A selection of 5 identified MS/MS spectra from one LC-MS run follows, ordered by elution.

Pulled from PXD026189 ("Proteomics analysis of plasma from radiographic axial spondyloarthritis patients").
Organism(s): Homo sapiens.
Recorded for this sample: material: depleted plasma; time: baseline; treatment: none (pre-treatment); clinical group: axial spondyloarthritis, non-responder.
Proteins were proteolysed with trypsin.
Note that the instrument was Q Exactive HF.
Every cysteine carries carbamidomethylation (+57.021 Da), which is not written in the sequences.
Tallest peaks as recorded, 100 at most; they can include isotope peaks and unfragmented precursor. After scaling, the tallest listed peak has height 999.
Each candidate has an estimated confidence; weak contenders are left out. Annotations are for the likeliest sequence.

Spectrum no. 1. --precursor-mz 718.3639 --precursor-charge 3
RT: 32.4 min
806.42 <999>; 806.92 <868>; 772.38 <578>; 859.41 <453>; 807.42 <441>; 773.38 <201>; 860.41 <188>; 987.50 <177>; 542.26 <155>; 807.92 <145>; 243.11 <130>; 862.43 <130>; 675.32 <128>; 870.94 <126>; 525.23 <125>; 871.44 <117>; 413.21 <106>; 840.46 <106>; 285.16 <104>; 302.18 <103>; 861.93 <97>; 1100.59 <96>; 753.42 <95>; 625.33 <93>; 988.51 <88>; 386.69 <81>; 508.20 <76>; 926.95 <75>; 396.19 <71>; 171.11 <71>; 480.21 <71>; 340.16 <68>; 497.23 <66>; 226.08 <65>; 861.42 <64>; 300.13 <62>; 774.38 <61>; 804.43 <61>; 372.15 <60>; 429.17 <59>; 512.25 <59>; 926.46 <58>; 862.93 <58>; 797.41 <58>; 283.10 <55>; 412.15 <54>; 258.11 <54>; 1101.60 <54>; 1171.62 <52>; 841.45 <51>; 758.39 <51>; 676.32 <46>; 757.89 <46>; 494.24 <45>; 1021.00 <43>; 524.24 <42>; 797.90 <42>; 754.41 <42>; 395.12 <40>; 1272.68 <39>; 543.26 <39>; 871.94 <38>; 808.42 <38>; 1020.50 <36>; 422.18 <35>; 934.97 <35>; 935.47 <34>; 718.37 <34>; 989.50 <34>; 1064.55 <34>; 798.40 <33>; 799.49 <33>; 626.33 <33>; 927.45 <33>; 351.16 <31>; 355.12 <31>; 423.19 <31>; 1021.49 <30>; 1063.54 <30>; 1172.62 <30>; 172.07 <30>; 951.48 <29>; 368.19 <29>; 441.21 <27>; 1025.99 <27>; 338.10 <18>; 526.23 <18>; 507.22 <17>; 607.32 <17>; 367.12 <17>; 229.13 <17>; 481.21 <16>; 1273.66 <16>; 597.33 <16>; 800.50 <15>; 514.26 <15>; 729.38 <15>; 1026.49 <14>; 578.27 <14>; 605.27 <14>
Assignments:
422.18	y3+ +CSR
578.27	y5+ +GV
675.32	y6+ +P
772.38	y7+ +P
386.69	y7++
859.41	y8+ +S
987.50	y9+ +K
1100.59	y10+ +L
1171.62	y11+ +A
1272.68	y12+ +T
729.38	y14++ +GQ
757.89	y15++ +G
806.42	y16++ +P
870.94	y17++ +E
934.97	y18++ +Q
1020.50	y20++ +GN
171.11	b2+ +LG
285.16	b3+ +N
413.21	b4+ +Q
542.26	b5+ +E
797.41	y16-H2O++
861.93	y17-H2O++
926.46	y18-NH3++
396.19	b4-NH3+
524.24	b5-H2O+
525.23	b5-NH3+
514.26	a5+
718.37	precursor+++
172.07	GN internal
243.11	NQ internal
258.11	QE internal
300.13	GNQ internal
340.16	PGGQ internal
372.15	NQE internal
429.17	GNQE internal
441.21	PGGQT internal
526.23	b5-NH3+ M+1
543.26	b5+ M+1
676.32	y6+ M+1
758.39	y15++ M+1
773.38	y7+ M+1
774.38	y7+ M+2
806.92	y16++ M+1
807.42	y16++ M+2
807.92	y16++ M+3
860.41	y8+ M+1
861.42	y8+ M+2
862.43	y17-H2O++ M+1
862.93	y17-H2O++ M+2
871.44	y17++ M+1
871.94	y17++ M+2
926.95	y18-NH3++ M+1
927.45	y18-NH3++ M+2
935.47	y18++ M+1
988.51	y9+ M+1
989.50	y9+ M+2
1021.00	y20++ M+1
1101.60	y10+ M+1
1172.62	y11+ M+1
Likeliest peptide: LGNQEPGGQTALKSPPGVCSR (0.99)
Chemical formula: C89H149N29O31S

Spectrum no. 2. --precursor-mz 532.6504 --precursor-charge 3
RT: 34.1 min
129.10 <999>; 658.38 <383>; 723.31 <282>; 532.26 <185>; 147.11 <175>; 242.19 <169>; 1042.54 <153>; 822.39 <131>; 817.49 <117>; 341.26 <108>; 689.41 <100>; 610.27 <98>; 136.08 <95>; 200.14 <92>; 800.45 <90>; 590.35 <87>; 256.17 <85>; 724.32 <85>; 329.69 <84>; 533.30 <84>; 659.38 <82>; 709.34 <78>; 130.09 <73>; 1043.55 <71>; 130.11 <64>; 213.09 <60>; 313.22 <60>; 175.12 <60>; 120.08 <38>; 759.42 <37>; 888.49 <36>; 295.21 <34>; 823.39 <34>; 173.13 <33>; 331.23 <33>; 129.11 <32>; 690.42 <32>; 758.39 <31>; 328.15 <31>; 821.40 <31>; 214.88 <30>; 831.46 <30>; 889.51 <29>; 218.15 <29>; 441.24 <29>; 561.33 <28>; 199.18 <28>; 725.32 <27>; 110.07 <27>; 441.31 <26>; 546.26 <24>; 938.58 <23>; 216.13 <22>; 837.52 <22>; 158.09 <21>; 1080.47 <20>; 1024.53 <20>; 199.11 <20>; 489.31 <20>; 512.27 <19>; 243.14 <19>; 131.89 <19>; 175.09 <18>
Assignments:
147.11	y1+ +K
218.15	y2+ +A
331.23	y3+ +L
561.33	y5+ +TE
658.38	y6+ +P
329.69	y6++
759.42	y7+ +T
1042.54	y10+ +PDA
242.19	b2+ +LK
313.22	b3+ +A
441.31	b4+ +K
837.52	b8+
129.10	y1-H2O+
130.09	y1-NH3+
200.14	y2-H2O+
1024.53	y10-H2O+
295.21	b3-H2O+
328.15	PTE internal
441.24	PTEL internal
130.11	y1-H2O+ M+1
659.38	y6+ M+1
1043.55	y10+ M+1
Likeliest peptide: LKAKLPDATPTELAK (0.99)
Chemical formula: C72H126N18O22

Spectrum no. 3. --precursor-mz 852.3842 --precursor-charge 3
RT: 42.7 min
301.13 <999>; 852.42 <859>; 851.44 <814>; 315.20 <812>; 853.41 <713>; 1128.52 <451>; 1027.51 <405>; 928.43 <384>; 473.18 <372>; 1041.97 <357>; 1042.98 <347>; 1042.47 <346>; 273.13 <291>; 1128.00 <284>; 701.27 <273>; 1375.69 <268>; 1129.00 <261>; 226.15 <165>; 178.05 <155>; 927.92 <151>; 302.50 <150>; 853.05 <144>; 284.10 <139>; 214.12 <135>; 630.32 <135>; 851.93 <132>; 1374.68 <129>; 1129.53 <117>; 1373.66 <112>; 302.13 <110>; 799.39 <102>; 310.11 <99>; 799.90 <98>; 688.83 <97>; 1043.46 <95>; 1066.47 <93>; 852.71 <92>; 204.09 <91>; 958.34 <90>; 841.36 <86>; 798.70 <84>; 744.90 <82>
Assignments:
315.20	y3+ +PAK
630.32	y5+ +WE
1027.51	y9+
799.39	y14++
927.92	y16++ +PC
1041.97	y18++ +PM
1128.00	y20++ +GD
301.13	b2+ +YH
473.18	b4+ +GD
701.27	b6+ +PM
958.34	b8+ +PC
273.13	a2+
226.15	PK internal
310.11	HGD internal
302.13	b2+ M+1
799.90	y14++ M+1
1042.47	y18++ M+1
1042.98	y18++ M+2
Likeliest peptide: YHGDPMPCPKEDTPNSVWEPAK (0.90)
Chemical formula: C112H163N29O36S2

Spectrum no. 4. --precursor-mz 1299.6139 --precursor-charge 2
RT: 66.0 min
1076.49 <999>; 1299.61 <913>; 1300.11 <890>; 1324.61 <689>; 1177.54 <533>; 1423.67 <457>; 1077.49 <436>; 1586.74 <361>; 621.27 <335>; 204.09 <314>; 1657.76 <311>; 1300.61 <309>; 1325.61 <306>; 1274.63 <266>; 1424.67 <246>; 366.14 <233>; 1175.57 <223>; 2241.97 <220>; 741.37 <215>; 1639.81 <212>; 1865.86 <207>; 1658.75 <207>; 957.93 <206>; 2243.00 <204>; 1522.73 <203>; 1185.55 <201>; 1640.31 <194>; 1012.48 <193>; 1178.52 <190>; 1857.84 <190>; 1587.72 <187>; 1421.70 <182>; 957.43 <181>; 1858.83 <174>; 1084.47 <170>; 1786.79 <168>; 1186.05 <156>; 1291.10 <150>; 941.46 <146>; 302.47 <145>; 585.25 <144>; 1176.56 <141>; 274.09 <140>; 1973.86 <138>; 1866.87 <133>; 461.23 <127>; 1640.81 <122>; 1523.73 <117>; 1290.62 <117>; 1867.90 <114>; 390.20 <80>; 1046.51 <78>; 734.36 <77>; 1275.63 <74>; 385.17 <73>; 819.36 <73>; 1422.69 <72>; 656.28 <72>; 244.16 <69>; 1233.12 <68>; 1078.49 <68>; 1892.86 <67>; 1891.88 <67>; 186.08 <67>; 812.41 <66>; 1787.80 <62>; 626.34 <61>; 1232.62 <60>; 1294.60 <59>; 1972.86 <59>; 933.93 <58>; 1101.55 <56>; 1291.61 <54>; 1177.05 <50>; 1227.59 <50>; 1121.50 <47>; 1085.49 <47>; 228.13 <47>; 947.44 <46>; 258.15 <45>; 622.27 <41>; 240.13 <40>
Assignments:
390.20	y4+
461.23	y5+ +A
621.27	y6+ +C
734.36	y7+ +I
1076.49	y10+ +PNM
1177.54	y11+ +T
1324.61	y12+ +F
1423.67	y13+ +V
1586.74	y14+ +Y
1657.76	y15+ +A
1786.79	y16+ +E
1857.84	y17+ +A
1972.86	y18+ +D
2241.97	y21+ +PTA
1121.50	y21++
1185.55	y22++ +K
626.34	b6+
741.37	b7+ +D
812.41	b8+ +A
941.46	b9+ +E
1012.48	b10+ +A
1175.57	b11+ +Y
1274.63	b12+ +V
1421.70	b13+ +F
1522.73	b14+ +T
1176.56	y22-H2O++
1290.62	precursor-H2O++
1291.10	precursor-NH3++
1299.61	precursor++
385.17	PTAD internal
585.25	PTADAE internal
622.27	y6+ M+1
1077.49	y10+ M+1
1078.49	y10+ M+2
1186.05	y22++ M+1
1275.63	b12+ M+1
1291.61	precursor-NH3++ M+1
1300.11	precursor++ M+1
1300.61	precursor++ M+2
1325.61	y12+ M+1
1422.69	b13+ M+1
1424.67	y13+ M+1
1523.73	b14+ M+1
1658.75	y15+ M+1
1787.80	y16+ M+1
1858.83	y17+ M+1
1973.86	y18+ M+1
Likeliest peptide: VEKPTADAEAYVFTPNMICAGGEK (0.99)
Chemical formula: C113H176N28O38S2

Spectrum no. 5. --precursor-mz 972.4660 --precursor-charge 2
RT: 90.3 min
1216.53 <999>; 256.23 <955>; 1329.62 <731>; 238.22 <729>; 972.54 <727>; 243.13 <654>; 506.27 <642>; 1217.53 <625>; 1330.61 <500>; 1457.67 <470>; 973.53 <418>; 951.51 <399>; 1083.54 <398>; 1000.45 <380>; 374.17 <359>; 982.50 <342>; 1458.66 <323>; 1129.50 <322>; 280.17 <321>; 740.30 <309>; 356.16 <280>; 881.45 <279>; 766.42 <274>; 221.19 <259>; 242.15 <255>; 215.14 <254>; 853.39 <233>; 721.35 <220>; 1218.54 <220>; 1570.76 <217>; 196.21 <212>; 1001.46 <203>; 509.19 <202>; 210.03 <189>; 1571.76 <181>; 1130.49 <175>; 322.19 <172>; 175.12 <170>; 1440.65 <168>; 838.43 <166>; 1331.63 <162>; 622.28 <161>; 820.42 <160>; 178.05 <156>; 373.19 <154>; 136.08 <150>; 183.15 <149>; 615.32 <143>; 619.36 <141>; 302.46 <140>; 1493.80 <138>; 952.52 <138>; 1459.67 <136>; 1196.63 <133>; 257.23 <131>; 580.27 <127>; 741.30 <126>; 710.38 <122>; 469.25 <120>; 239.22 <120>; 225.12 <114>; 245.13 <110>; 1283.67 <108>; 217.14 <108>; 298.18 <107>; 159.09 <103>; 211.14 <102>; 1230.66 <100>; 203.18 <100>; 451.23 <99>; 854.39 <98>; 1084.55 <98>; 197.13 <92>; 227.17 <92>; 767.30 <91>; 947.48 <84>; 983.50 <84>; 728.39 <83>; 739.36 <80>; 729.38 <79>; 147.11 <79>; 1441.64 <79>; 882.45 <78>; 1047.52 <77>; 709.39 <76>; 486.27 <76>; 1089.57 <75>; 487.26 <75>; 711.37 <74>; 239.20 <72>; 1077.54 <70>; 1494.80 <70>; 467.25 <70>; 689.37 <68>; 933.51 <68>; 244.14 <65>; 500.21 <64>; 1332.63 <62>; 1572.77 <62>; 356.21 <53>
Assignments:
175.12	y1+ +R
322.19	y2+ +F
451.23	y3+ +E
580.27	y4+ +E
740.30	y5+ +C
853.39	y6+ +L
1000.45	y7+ +F
1129.50	y8+ +E
1216.53	y9+ +S
1329.62	y10+ +L
1457.67	y11+ +Q
1570.76	y12+ +L
243.13	b2+ +EL
374.17	b3+ +M
487.26	b4+ +L
615.32	b5+ +Q
1440.65	y11-NH3+
225.12	b2-H2O+
356.16	b3-H2O+
469.25	b4-H2O+
710.38	b6-H2O+
711.37	b6-NH3+
215.14	a2+
373.19	MLQ internal
486.27	LMLQ internal
244.14	b2+ M+1
741.30	y5+ M+1
854.39	y6+ M+1
1001.46	y7+ M+1
1130.49	y8+ M+1
1217.53	y9+ M+1
1218.54	y9+ M+2
1330.61	y10+ M+1
1331.63	y10+ M+2
1332.63	y10+ M+3
1458.66	y11+ M+1
1459.67	y11+ M+2
1571.76	y12+ M+1
1572.77	y12+ M+2
Likeliest peptide: ELMLQLSEFLCEEFR (0.99)
Chemical formula: C86H134N20O27S2